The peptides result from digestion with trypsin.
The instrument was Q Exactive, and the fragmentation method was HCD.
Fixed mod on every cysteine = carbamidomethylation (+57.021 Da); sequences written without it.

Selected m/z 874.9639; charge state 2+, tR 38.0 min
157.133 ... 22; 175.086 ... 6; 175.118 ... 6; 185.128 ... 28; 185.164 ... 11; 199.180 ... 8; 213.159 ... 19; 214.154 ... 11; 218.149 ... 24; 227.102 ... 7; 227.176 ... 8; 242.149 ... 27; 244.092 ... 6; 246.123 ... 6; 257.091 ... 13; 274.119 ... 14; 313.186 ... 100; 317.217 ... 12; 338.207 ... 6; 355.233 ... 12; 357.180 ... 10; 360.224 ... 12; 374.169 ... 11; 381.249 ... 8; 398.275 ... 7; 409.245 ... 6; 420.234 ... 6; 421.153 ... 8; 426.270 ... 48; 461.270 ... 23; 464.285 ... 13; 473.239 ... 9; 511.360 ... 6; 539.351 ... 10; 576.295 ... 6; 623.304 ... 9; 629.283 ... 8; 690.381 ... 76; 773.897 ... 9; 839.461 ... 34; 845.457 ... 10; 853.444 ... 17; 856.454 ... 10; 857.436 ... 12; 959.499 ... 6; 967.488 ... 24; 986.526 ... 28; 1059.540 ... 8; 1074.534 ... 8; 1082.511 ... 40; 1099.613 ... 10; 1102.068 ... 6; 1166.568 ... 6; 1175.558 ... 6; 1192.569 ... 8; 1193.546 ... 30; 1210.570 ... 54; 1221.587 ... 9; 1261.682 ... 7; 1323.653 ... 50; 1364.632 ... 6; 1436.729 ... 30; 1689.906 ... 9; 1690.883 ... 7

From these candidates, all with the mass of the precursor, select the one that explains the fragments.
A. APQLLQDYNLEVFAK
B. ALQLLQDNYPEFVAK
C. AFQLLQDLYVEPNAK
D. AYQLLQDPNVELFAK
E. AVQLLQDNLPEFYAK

Answer B: ALQLLQDNYPEFVAK.

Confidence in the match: 0.99
Fragment annotation:
313.186: b3
690.381: y6
1210.570: y10
1323.653: y11
426.270: b4
1082.511: y9
1193.546: y10-NH3
1436.729: y12
185.128: b2
242.149: int(LQ)
967.488: y8
218.149: y2
157.133: a2
853.444: y7
464.285: y4
355.233: int(LQL)
317.217: y3
214.154: int(LQ-CO)
374.169: int(PEF)
539.351: b5
773.897: y13-H2O 2+
473.239: int(PEFV)
199.180: int(LL-CO)
227.176: int(LL)
1192.569: y10-H2O
1059.540: b9
398.275: a4
227.102: int(PE)
511.360: a5
409.245: b4-NH3
576.295: y5-NH3
244.092: int(QD)